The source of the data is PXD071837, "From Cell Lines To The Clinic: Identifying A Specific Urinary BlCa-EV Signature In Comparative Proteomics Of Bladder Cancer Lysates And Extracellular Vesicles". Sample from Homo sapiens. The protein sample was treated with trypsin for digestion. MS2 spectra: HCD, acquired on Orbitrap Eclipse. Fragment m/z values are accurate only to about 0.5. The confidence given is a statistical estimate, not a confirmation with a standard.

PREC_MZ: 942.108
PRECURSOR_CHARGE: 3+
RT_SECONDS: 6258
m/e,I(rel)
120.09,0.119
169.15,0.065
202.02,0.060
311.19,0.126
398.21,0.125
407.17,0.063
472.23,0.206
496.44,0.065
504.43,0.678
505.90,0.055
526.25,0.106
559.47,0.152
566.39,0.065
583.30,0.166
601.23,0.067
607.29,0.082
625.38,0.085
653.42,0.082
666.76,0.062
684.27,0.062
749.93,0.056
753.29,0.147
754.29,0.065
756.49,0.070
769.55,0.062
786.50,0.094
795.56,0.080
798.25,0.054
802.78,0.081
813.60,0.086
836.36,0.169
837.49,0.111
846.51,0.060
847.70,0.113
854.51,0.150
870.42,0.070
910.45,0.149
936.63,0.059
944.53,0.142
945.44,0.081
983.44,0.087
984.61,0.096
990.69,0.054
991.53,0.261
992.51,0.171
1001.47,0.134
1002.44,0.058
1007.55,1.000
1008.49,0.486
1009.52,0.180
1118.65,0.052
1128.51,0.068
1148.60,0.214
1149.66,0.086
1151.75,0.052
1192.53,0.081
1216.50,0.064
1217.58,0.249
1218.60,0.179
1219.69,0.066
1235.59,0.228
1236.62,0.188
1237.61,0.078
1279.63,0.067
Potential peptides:
1) [Acetyl]-MNHTVQTFFSPVNSGQPPNYEM[Oxidation]LK 0.99
Modifications: acetylation on the N-terminus and oxidation on M22
Explained intensity: 58%
Bonds covered: 13 of 23
Ions assigned: y8 (1007.55); y8^2+ (504.43); y8 M+1 (1008.49); b10-18 (1217.58); b10 (1235.59); b9 (1148.60); b10 M+1 (1236.62); b7-18 or b15-18^2+ (836.36); b7 (854.51); y7 (910.45); b6 (753.29); b8 (1001.47); Imm-F (120.09); b4 (526.25); y14-18^2+ (786.50); b8-18 (983.44); b9 M+1 (1149.66); b5 (625.38); b5-18 (607.29); y10 (1192.53); y14^2+ (795.56); y11 (1279.63); b6 M+1 (754.29); b11^2+ (666.76); y22^3+ (846.51); b8 M+1 (1002.44); y9-17 (1118.65)